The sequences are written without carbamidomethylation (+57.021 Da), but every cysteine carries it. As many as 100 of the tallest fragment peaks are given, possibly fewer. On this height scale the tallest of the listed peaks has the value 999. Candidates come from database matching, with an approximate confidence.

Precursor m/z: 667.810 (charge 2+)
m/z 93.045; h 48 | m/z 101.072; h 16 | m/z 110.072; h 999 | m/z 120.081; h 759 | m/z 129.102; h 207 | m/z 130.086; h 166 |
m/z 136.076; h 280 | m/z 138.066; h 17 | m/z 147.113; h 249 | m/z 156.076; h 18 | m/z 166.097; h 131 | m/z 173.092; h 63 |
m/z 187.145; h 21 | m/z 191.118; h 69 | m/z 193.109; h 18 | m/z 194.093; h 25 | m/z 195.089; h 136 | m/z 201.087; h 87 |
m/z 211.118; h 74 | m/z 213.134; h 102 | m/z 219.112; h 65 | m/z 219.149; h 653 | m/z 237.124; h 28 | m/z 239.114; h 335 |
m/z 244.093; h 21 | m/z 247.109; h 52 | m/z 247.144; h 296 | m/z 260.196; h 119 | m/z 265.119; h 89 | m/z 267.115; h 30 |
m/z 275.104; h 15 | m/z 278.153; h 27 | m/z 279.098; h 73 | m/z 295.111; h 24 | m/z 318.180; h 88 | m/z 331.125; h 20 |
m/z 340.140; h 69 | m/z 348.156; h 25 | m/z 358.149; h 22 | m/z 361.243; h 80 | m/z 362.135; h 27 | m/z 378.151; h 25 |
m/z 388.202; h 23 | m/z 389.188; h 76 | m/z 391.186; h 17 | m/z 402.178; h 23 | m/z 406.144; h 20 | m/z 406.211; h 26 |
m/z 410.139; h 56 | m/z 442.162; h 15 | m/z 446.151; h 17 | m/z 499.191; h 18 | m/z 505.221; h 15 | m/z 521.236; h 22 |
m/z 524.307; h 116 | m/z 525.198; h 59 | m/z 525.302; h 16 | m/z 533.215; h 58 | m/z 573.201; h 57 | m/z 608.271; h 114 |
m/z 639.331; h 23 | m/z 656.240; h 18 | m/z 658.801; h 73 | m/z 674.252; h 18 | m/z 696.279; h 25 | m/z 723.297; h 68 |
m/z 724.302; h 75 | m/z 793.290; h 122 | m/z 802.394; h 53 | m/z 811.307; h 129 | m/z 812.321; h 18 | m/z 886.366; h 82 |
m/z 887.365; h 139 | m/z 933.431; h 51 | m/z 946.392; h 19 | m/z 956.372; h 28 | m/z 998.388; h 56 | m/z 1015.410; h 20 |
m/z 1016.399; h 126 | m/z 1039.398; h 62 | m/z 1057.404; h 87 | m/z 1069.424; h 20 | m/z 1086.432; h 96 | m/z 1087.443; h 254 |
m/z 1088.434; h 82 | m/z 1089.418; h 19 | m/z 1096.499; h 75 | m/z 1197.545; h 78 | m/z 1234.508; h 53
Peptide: HTYMYDYTIK [secure, 99%]
Chemical formula: C62H87N13O18S
Monoisotopic mass: 1333.6013 Da
Matched intensity: 43%
Bonds covered: 9 of 9
Protein match: Vitellogenin domain-containing protein (DPMN_192633, A0A9D4BFA6)
Location: 49-58
Species: Dreissena polymorpha
Stretches of unproven order: none
Annotated peaks: 110.072 (imm. H), 129.102 (y1-H2O), 130.086 (y1-NH3), 136.076 (imm. Y), 147.113 (y1), 211.118 (a2), 239.114 (b2), 260.196 (y2), 361.243 (y3), 402.178 (b3), 410.139 (internal MYD), 442.162 (internal YDY), 505.221 (a4), 524.307 (y4), 533.215 (b4), 573.201 (internal YMYD), 639.331 (y5), 658.801 (parent-H2O²⁺), 696.279 (b5), 793.290 (b6-H2O), 802.394 (y6), 811.307 (b6), 933.431 (y7), 1057.404 (b8-H2O), 1096.499 (y8), 1197.545 (y9)
Probably co-isolated: VFAEYDSDQMK (2+, m/z 666.79): 247.144 (b2), 278.153 (y2), 318.180 (b3), 406.211 (y3), 521.236 (y4), 608.271 (y5), 723.297 (y6), 1086.432 (y9)

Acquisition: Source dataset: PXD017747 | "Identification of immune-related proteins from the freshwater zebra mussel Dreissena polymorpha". Sample source (organism): Dreissena polymorpha. Digested with trypsin. Spectra from Q Exactive HF.